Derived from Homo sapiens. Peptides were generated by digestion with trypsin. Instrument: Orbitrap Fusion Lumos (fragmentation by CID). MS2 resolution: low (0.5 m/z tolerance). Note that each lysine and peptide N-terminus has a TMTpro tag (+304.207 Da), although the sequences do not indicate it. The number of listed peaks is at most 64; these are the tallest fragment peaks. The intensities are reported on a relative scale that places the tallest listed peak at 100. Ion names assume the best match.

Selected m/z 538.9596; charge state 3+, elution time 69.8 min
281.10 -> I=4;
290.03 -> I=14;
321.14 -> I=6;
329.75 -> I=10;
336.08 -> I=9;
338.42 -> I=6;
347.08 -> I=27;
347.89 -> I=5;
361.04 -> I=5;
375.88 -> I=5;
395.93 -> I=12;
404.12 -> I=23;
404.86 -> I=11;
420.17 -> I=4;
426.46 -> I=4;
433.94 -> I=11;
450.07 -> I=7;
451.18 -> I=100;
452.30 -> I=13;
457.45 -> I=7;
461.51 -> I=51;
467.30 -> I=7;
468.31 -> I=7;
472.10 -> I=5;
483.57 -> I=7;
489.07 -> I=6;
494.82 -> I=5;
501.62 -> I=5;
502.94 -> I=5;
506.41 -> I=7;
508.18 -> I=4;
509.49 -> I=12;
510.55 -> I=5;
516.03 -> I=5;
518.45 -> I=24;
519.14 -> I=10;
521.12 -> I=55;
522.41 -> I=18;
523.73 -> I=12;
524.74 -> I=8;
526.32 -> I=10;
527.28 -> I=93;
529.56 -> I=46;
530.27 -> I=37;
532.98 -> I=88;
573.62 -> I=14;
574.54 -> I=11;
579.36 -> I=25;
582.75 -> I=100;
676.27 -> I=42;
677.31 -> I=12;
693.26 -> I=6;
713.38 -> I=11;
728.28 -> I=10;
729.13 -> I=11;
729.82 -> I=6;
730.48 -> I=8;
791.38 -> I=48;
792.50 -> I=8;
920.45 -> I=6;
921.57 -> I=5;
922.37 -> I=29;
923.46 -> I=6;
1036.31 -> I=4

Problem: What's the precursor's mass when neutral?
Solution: 1613.857 Da. Working: subtract the proton mass 1.00728 from the m/z, then multiply by 3.

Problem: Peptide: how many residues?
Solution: It has 8 residues.

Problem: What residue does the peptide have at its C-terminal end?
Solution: Lysine (K).

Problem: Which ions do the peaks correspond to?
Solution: 451.18: y1; 579.36: y2; 290.03: y2 2+; 693.26: y3; 347.08: y3 2+; 676.27: b3; 791.38: b4; 395.93: b4 2+; 922.37: b5; 461.51: b5 2+; 1036.31: b6; 582.75: b7 2+; 573.62: b7-H2O 2+; 519.14: b6 2+ or a2; 532.98: precursor-H2O 3+; 452.30: y1 isotope; 677.31: b3 isotope; 792.50: b4 isotope; 923.46: b5 isotope

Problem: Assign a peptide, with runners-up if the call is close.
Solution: ELEDMNQK (0.98)